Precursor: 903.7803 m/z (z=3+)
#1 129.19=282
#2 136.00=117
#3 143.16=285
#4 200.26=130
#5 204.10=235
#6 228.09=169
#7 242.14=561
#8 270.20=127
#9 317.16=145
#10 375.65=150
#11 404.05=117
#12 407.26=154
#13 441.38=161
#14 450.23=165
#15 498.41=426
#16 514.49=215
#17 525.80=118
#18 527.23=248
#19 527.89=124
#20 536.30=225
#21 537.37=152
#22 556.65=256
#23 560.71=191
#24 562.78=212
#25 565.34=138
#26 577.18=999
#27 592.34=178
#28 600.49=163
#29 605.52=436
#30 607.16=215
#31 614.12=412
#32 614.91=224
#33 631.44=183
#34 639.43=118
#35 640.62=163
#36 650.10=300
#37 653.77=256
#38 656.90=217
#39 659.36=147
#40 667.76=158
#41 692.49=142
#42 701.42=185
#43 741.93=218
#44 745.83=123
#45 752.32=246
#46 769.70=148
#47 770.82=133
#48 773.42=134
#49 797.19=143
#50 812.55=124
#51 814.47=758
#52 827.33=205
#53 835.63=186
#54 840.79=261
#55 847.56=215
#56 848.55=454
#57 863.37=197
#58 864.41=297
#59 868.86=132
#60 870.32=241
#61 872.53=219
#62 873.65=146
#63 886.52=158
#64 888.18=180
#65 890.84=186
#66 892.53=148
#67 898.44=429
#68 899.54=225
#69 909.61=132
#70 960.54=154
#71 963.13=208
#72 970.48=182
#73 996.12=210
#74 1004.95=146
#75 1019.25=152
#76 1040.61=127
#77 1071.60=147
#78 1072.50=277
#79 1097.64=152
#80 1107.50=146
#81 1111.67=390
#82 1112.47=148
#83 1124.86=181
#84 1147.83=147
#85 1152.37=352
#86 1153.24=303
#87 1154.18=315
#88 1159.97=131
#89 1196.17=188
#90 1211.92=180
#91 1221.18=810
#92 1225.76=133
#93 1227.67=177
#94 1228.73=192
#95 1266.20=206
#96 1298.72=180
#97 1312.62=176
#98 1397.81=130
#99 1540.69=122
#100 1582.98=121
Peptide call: [+57.0215]-LVHGQC[+57.0215]FATVGAVSNPDHMNISLGK
Confidence in the match: weak
Measured neutral mass: 2708.319 Da
Interpreted peaks:
y2 204.10
y3 317.16
y4 404.05
y6 631.44
y10 1111.67
y11 1225.76
y12 1312.62
y12++ 656.90
y14++ 741.93
y17++ 870.32
y22++ 1152.37
y23+++ 814.47
b2 270.20
b3 407.26
b5 592.34
b6 752.32
b8 970.48
b9 1071.60
b9++ 536.30
b11 1227.67
b11++ 614.12
b12 1298.72
b13 1397.81
b16++ 848.55
a1 143.16
a2 242.14
b7++ or y8++ 450.23
b12++ or b18+++ 650.10
y10 isotope 1112.47

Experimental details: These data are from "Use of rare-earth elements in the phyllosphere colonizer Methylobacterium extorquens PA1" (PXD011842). The specimen is from Methylorubrum extorquens PA1. Experimental condition: strain: PA1; material: bacterial cells. The digesting enzyme was trypsin. Data were collected with HCD fragmentation on Orbitrap Fusion. Fragment masses are of low resolution, good to about 0.5 m/z.